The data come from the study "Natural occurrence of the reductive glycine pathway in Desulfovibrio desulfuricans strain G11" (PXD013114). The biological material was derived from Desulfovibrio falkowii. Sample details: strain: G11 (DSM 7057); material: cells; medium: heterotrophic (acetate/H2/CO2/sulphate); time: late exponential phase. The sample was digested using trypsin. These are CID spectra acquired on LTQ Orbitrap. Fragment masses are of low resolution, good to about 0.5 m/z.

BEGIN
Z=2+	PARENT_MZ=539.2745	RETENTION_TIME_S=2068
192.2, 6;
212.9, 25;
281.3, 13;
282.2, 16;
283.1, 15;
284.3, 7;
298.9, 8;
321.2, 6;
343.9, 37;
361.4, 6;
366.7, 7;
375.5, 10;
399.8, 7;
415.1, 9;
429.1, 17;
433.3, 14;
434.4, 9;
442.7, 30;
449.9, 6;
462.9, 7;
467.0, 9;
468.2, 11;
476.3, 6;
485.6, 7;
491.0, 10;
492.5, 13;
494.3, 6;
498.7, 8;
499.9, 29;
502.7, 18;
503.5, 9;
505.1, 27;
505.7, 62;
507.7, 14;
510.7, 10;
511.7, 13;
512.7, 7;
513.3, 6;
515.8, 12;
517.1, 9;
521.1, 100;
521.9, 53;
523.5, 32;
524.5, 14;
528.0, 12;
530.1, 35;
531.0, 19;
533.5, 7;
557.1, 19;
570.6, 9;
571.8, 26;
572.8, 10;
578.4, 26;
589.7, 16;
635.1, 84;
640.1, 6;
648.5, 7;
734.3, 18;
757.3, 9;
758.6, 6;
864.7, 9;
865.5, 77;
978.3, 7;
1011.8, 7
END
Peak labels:
321.2  y2 +C(pam)K
449.9  y3 +E
521.1  y4 +A
578.4  y5 +G
635.1  y6 +G
734.3  y7 +V
865.5  y8 +M
433.3  y8^2+
978.3  y9 +L
212.9  b2 +VL
343.9  b3 +M
557.1  b6 +VGG
757.3  b8 +AE
415.1  a4
530.1  precursor-H2O^2+
Candidate sequences:
  VLMVGGAEC(pam)K - 0.99
Modifications: propionamide on C9
Formula: C45H80N12O14S2
Calculated monoisotopic mass: 1076.5358 Da
Error: -1.3 ppm
Intensity explained: 41%
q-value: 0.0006
Protein: Large ribosomal subunit protein bL21 (rplU_1, A0ABQ0ECX0)
Organism: Desulfovibrio falkowii
Measured neutral mass: 1076.534 Da